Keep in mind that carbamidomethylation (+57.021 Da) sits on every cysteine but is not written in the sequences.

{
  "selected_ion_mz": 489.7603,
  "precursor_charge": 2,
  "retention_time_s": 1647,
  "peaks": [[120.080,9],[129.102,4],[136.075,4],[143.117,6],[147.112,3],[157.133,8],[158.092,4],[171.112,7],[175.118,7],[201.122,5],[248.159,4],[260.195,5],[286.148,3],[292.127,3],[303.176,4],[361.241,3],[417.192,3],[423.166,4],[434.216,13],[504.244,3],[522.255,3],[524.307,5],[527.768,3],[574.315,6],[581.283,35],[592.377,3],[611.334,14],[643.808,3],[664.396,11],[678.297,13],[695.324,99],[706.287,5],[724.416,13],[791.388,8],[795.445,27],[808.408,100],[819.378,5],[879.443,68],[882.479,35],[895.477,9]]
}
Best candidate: VALNFMQR (confidence 0.99)
Elemental formula: C43H71N13O11S
Explained intensity: 67%
Cleavages seen: 7 of 7
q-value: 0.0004
From protein: Nicotinate-nucleotide pyrophosphorylase [carboxylating] (PPAR00522_LOCUS2048, A0A7S0USH4)
Position in protein: 111-118
Precursor neutral mass: 977.506 Da
Order taken from the database: none
Peaks accounted for: Imm-F 120.08; a2 143.12; y1-NH3 158.09; b2 171.11; y1 175.12; y2-NH3 286.15; y2 303.18; y3-NH3 417.19; y3 434.22; y4 581.28; y5-NH3 678.30; y5 695.32; y6-NH3 791.39; y6 808.41; y7 879.44

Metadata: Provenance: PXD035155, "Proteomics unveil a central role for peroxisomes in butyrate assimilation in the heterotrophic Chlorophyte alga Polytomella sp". The biological material was derived from Polytomella sp. SAG 198.80. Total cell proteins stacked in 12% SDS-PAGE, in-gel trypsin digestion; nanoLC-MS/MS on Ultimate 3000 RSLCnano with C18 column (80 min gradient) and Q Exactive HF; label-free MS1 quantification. Conditions of this sample: strain: SAG 198.80; material: cells; medium: HAP medium with acetate (1 gC/L); time: exponential growth phase. Protease used: trypsin. Acquisition instrument: Q Exactive HF.